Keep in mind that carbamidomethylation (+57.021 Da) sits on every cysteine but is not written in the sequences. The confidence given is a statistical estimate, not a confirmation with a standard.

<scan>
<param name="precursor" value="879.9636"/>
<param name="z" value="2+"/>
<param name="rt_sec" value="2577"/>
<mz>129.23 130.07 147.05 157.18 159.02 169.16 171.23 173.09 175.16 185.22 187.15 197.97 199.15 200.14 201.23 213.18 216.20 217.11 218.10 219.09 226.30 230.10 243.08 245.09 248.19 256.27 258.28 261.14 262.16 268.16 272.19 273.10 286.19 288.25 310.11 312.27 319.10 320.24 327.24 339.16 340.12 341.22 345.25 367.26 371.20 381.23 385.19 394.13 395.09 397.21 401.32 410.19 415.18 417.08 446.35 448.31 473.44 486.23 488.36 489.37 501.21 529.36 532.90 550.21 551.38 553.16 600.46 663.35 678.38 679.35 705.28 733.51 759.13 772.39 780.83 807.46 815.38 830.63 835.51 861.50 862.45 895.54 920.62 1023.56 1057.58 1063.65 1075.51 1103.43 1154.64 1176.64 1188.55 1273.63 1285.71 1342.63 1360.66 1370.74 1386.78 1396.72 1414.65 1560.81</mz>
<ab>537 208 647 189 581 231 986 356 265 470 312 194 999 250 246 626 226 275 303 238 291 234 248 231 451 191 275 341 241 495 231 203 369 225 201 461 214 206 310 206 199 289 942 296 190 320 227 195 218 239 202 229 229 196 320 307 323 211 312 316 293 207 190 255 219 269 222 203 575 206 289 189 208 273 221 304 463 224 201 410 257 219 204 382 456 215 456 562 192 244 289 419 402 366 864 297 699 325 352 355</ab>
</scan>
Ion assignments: 147.05 -> y1; 171.23 -> a2; 199.15 -> b2; 248.19 -> y2; 258.28 -> a3; 268.16 -> b3-H2O; 286.19 -> b3; 345.25 -> y3; 371.20 -> a4; 381.23 -> b4-H2O; 446.35 -> y4; 486.23 -> b5; 529.36 -> y9++; 780.83 -> y14++; 807.46 -> y7; 830.63 -> y15++; 920.62 -> y8; 1057.58 -> y9; 1103.43 -> b10; 1273.63 -> y11; 1360.66 -> y12; 1396.72 -> b13-H2O; 1414.65 -> b13; 1560.81 -> y14
What it could be:
1. VVSISSEHLEPITPTK with a sodium ion in place of a proton (+21.982 Da); the site is not settled (0.90)
Measured neutral mass: 1757.913 Da

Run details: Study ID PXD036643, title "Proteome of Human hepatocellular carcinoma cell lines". Sample from Homo sapiens. Recorded for this sample: run type: fraction series; strain: HCCLM3; material: cultured cells; health: hepatocellular carcinoma; medium: DMEM with 10% fetal bovine serum; extract: whole-cell lysate tryptic peptides, high-pH reversed-phase fractionated; fraction: 4. The proteins underwent trypsin digestion. The instrument was Q Exactive HF, and the fragmentation method was HCD. MS2 resolution: low (0.5 m/z tolerance).